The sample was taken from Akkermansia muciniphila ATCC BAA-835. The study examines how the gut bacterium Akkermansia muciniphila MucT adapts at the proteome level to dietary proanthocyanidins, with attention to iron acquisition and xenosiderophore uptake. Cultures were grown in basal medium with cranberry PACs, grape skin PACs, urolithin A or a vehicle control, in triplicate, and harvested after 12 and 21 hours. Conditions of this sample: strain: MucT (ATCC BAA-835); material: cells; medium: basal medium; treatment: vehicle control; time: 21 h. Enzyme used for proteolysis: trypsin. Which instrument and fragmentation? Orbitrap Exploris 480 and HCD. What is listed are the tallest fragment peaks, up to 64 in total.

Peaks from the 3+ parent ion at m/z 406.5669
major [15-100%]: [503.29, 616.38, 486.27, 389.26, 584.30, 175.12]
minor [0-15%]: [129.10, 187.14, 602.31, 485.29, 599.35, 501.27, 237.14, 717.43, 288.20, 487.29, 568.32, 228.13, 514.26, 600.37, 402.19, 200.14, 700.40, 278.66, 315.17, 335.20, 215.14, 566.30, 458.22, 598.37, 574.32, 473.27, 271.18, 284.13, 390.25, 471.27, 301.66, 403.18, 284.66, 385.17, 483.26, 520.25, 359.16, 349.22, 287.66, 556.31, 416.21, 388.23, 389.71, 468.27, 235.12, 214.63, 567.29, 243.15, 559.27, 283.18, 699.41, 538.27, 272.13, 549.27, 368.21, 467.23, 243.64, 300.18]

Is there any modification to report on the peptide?
No modification to report.

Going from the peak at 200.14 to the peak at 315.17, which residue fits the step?
Here the gap is 115.03, a match for aspartate (D) with its residue mass of 115.03.

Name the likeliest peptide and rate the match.
AKDSVTLNTLR, probability 99%

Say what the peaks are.
| m/z | ion |
|---|---|
| 175.12 | y1 |
| 187.14 | internal-TL-CO |
| 200.14 | b2 |
| 215.14 | internal-TL |
| 228.13 | internal-LN |
| 243.15 | y4-H2O++ |
| 243.64 | y4-NH3++ |
| 271.18 | y2-NH3 |
| 288.20 | y2 |
| 300.18 | y5-NH3++ |
| 301.66 | b6++ |
| 315.17 | b3 |
| 403.18 | internal-DSVT |
| 473.27 | a5 |
| 483.26 | b5-H2O |
| 486.27 | y4-NH3 |
| 501.27 | b5 |
| 503.29 | y4 |
| 574.32 | a6 |
| 584.30 | b6-H2O |
| 598.37 | y5-H2O |
| 599.35 | y5-NH3 |
| 602.31 | b6 |
| 616.38 | y5 |
| 699.41 | y6-H2O |
| 700.40 | y6-NH3 |
| 717.43 | y6 |

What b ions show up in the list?
b2, b3, b5 and b6.

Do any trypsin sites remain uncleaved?
1 left uncut: after K2.

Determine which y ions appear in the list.
y1, y2, y4, y5 and y6.